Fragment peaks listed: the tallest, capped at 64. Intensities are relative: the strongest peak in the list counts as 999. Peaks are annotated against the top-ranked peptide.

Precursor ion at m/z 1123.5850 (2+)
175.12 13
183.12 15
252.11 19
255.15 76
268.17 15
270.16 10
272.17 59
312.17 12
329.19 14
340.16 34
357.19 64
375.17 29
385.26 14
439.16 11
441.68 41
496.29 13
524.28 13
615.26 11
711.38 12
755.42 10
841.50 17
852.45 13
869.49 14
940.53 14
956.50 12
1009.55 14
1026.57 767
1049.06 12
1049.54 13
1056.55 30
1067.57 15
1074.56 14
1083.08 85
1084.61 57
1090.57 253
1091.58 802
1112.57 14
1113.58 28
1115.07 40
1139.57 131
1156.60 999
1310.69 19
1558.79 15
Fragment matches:
y1 +R	175.12
y2 +P	272.17
y3 +L	385.26
y9	1090.57
b3 +RAE	357.19
b8	869.49
b9 +A	940.53
b11 +TD	1156.60
b13 +PG	1310.69
y2-NH3	255.15
y9-CH4SO	1026.57
b3-NH3	340.16
b5-NH3	524.28
b8-NH3	852.45
b11-NH3	1139.57
a3	329.19
prec-CH4SO++	1091.58
prec-NH3++	1115.07
int. PGL	268.17
Candidate peptides:
#1 RAEALQSIATDPGLYQM(+15.99)LPR (90%)
Error: +1.3 ppm
Explained intensity: 87%
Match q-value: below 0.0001
From protein: Transcription initiation factor TFIID subunit 6 (TAF6, P49848)
Protein's organism: Homo sapiens
Observed mass: 2245.155 Da
Residues the ladder does not order: R1-E3, A4-I8, T10-D11, P12-G13, L14-M17

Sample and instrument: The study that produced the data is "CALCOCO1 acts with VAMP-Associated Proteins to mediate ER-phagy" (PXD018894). Sample organism: Homo sapiens. Sample details: strain: Flp-In T-REx HEK293; material: cell lysate; genotype: stable expression of EGFP-CALCOCO1; treatment: bait: EGFP-CALCOCO1; extract: GFP immunoprecipitate. Proteolytic enzyme: trypsin. Acquisition: HCD on Q Exactive.